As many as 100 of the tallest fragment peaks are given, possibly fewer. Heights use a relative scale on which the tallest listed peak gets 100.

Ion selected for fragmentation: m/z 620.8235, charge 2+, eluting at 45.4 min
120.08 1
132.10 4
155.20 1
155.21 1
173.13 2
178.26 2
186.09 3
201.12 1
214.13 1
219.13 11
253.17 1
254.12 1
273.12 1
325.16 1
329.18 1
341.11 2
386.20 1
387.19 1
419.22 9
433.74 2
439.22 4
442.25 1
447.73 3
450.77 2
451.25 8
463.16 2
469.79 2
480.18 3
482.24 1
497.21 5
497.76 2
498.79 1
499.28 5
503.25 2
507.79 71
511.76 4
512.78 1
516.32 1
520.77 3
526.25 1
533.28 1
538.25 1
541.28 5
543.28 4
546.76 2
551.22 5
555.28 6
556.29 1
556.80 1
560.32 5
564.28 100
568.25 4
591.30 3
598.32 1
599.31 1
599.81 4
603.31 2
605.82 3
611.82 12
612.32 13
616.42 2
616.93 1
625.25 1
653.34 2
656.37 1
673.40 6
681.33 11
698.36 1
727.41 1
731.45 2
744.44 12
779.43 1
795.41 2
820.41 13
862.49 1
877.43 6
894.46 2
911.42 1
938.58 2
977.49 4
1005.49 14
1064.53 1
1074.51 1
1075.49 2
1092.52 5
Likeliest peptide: [Gln->pyro-Glu]-QDNRALRGQSL (near certain, 99%)
Calculated mass: 1239.6320 Da
Mass error: +0.4 ppm
Cleavages seen: 9 of 10
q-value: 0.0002
Protein's organism: Homo sapiens
Order taken from the database: Q1-D2
What each peak is: y1 (132.10), y2 (219.13), y5 (560.32), y6 (673.40), y7 (744.44), y8^2 (450.77), y9^2 (507.79), b3 (341.11), b4 (497.21), b5 (568.25), b6 (681.33), b7^2 (419.22), b8 (894.46), b8^2 (447.73), b9^2 (511.76), b10^2 (555.28), y2-H2O (201.12), y3-H2O (329.18), y4-H2O (386.20), y4-NH3 (387.19), y5-NH3 (543.28), y6-NH3 (656.37), y7-NH3 (727.41), y9-H2O^2 (498.79), y9-NH3^2 (499.28), y10-NH3^2 (556.80), b4-NH3 (480.18), b5-NH3 (551.22), b7-NH3 (820.41), b8-NH3 (877.43), b8-NH3^2 (439.22), b9-NH3 (1005.49), b9-NH3^2 (503.25), b10-NH3 (1092.52), b10-NH3^2 (546.76), precursor-H2O^2 (611.82), precursor-NH3^2 (612.32), int GQ (186.09), int RG (214.13), int GQS (273.12)

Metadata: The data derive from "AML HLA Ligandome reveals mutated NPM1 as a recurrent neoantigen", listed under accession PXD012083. The sample was sourced from Homo sapiens. Sample conditions: clinical group: acute myeloid leukemia; extract: HLA-bound peptides (immunoprecipitation). The peptides went into the measurement without being digested by a protease. Frag. method: HCD.